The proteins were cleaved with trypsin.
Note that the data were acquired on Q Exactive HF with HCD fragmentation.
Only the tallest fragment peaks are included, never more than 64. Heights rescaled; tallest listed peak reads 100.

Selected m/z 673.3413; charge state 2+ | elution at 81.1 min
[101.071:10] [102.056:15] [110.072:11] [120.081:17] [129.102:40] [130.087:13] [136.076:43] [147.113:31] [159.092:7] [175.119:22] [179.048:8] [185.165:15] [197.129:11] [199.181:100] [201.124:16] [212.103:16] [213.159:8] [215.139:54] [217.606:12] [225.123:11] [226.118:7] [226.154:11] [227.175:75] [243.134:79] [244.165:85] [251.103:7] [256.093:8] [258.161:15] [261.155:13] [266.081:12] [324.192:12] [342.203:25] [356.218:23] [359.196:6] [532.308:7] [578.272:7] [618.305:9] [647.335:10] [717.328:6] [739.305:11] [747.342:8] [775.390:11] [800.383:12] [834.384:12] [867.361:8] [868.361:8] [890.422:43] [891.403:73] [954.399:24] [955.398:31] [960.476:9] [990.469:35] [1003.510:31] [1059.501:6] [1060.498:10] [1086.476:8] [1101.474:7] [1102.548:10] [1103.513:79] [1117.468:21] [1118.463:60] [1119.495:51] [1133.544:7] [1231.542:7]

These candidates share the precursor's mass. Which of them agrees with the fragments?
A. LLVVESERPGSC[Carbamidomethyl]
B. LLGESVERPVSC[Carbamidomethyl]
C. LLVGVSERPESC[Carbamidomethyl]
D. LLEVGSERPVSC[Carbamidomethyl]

D = LLEVGSERPVSC[Carbamidomethyl]. The matched b and y ions number 4 for A, 6 for B, 4 for C and 10 for D.

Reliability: 0.99
Fragment ions:
179.048: y1
266.081: y2
618.305: y5
747.342: y6
834.384: y7
891.403: y8
990.469: y9
1119.495: y10
227.175: b2
356.218: b3
199.181: a2
324.192: int(LEV-H2O)
342.203: int(LEV)
102.056: Imm-E